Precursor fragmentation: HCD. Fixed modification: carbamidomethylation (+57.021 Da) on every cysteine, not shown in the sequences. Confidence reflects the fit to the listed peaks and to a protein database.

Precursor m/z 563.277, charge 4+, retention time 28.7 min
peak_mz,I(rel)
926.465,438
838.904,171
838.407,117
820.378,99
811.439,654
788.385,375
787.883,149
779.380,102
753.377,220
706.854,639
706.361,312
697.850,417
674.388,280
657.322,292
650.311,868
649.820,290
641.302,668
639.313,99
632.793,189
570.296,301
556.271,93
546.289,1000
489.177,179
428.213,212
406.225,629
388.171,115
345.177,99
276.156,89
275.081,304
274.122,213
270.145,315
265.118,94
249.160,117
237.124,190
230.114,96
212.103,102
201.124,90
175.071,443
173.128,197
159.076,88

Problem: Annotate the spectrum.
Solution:
- 546.289: y5
- 674.388: y6 +K
- 811.439: y7 +H
- 406.225: y7++
- 926.465: y8 +N[Deamidated]
- 570.296: y10++ +NV
- 650.311: y11++ +C
- 706.854: y12++ +I
- 788.385: y13++ +Y
- 838.904: y14++ +T
- 175.071: b2 +SS
- 345.177: b4 +LG
- 838.407: b8
- 641.302: y11-H2O++
- 697.850: y12-H2O++
- 779.380: y13-H2O++
- 270.145: b3-H2O
- 428.213: b5-H2O
- 556.271: b6-H2O
- 657.322: b7-H2O
- 820.378: b8-H2O
- 159.076: int GT
- 173.128: int SL-CO
- 201.124: int SL
- 212.103: int TQ-H2O
- 230.114: int TQ
- 237.124: int TY-CO
- 265.118: int TY
- 274.122: int IC
- 275.081: int CN
- 489.177: int CNVN[Deamidated]

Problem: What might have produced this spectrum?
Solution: SSLGTQTYICNVN[Deamidated]HKPSNTK
Confidence: high